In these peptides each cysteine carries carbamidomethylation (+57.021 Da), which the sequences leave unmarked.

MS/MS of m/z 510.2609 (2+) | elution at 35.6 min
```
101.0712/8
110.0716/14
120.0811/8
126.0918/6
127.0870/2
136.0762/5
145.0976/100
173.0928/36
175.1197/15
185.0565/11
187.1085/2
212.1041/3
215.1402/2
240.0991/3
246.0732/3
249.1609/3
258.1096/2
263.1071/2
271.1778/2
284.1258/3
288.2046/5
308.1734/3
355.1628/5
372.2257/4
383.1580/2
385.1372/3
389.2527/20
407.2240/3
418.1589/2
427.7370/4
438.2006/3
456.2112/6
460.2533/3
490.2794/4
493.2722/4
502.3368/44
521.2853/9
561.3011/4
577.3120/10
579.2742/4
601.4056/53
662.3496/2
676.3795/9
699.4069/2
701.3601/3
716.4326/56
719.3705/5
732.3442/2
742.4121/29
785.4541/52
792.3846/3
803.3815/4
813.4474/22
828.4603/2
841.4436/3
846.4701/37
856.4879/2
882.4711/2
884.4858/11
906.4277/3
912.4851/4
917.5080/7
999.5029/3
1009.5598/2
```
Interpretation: INNVCFPR
Confidence: 0.90
Modifications: only the fixed ones; Calculated monoisotopic mass: 1018.5018 Da; Intensity explained: 5%; Bond coverage: 4 of 7; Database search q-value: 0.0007; Species: Saccharomyces cerevisiae
Assignments: imm. F 120.0811, y1 175.1197, y4 579.2742, y6 792.3846, y7 906.4277

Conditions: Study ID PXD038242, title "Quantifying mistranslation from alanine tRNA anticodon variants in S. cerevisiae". The sample was prepared from Saccharomyces cerevisiae. Sample conditions: material: cells; medium: medium lacking leucine and uracil. Digestion: trypsin. For these measurements the instrument was Orbitrap Eclipse and fragmentation was done by HCD.